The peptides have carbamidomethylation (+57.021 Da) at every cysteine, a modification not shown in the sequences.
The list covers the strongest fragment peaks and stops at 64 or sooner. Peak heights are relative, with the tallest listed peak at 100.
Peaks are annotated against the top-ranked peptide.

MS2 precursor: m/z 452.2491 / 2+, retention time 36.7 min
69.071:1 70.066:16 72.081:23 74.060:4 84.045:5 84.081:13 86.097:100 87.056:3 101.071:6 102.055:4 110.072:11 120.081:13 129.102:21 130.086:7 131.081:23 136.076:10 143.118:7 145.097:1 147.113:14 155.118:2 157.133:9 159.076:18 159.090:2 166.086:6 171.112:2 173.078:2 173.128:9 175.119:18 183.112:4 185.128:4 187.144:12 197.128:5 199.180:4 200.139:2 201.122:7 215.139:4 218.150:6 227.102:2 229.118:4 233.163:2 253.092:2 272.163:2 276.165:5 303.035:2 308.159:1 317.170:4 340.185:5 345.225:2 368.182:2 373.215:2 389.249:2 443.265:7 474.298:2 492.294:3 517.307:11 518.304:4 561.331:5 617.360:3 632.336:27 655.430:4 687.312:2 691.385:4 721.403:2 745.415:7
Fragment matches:
- 74.060: Imm-T
- 84.045: Imm-Q-NH3
- 86.097: Imm-L/I
- 101.071: Imm-Q
- 131.081: a2+
- 157.133: internal AI-CO
- 159.076: b2+
- 175.119: y1+
- 185.128: internal AI
- 187.144: internal LT-CO
- 197.128: internal LT-H2O
- 201.122: internal ID-CO
- 215.139: internal LT
- 229.118: internal ID
- 272.163: b3+
- 276.165: y2+
- 308.159: y5-NH3++
- 373.215: y6++
- 389.249: y3+
- 517.307: y4+
- 632.336: y5+
- 745.415: y6+
Best candidate: SAIDQLTR (0.99)
Modifications: none
Calculated mass: 902.4821 Da
Error: +1.7 ppm
Share of listed intensity explained: 54%
Protein match: Ketoreductase domain-containing protein (A0A7M7LJY3)
Residues: 156-163
Order not shown by the fragments: S1-A2

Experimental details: Taxon: Nasonia vitripennis. Protein digestion was performed with trypsin. Instrument: Q Exactive HF.